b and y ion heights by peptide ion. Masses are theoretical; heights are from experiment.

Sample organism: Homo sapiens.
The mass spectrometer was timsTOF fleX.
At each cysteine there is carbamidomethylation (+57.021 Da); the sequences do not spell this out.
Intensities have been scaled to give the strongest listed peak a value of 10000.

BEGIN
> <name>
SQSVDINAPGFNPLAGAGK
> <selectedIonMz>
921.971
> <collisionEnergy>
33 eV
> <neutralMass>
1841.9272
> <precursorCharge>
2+
Product m/z,INTENSITY,annotation
275.171,3704,y3
332.193,5093,y4
403.230,9443,y5
517.225,5835,b5
613.367,3982,y7
630.309,6021,b6
727.410,5557,y8
744.352,6758,b7
815.389,7036,b8
874.478,5464,y9
912.442,9258,b9
931.500,4260,y10
969.464,5000,b10
1028.552,10000,y11
1099.589,4443,y12
1116.532,4443,b11
1213.632,1852,y13
1230.575,2964,b12
1326.716,3518,y14
1441.743,5000,y15
END

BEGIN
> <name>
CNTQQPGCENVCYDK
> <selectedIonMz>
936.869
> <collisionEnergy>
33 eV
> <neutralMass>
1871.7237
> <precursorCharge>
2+
Product m/z,INTENSITY,annotation
376.129,5249,b3
504.187,4456,b4
585.234,7920,y4
632.246,8813,b5
729.298,10000,b6
798.345,4753,y6
1241.493,6338,y10
END

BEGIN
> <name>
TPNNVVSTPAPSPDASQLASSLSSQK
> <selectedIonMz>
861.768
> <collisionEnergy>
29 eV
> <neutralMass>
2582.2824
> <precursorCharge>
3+
Product m/z,INTENSITY,annotation
362.203,4224,y3
449.235,4722,y4
526.262,5405,b5
562.320,3105,y5
625.330,6772,b6
649.352,4099,y6
709.860,4658,y14^2
712.362,8760,b7
736.384,8135,y7
801.902,8696,y16^2
807.421,10000,y8
813.410,4038,b8
885.947,4163,y18^2
920.505,6089,y9
936.471,3789,y19^2
979.987,4534,y20^2
981.500,8633,b10
1048.563,1366,y10
1135.595,3044,y11
1165.585,3167,b12
1321.659,1242,y13
1418.712,2546,y14
END

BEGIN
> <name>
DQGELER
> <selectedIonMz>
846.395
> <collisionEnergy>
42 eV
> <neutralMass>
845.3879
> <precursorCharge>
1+
Product m/z,INTENSITY,annotation
417.246,4050,y3
430.157,7344,b4
543.241,6328,b5
603.310,10000,y5
672.284,6455,b6
731.368,10000,y6
END

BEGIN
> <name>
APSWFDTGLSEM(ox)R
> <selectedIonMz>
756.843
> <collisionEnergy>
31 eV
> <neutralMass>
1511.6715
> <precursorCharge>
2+
Product m/z,INTENSITY,annotation
256.129,2578,b3
442.208,4453,b4
451.197,4062,y3
538.229,5156,y4
589.277,4062,b5
651.313,6094,y5
704.304,6875,b6
708.334,9844,y6
805.352,4219,b7
809.382,4688,y7
862.373,4141,b8
924.409,10000,y8
975.457,7500,b9
1062.489,2891,b10
1071.478,4609,y9
1191.532,859,b11
1257.557,2422,y10
1344.589,3984,y11
END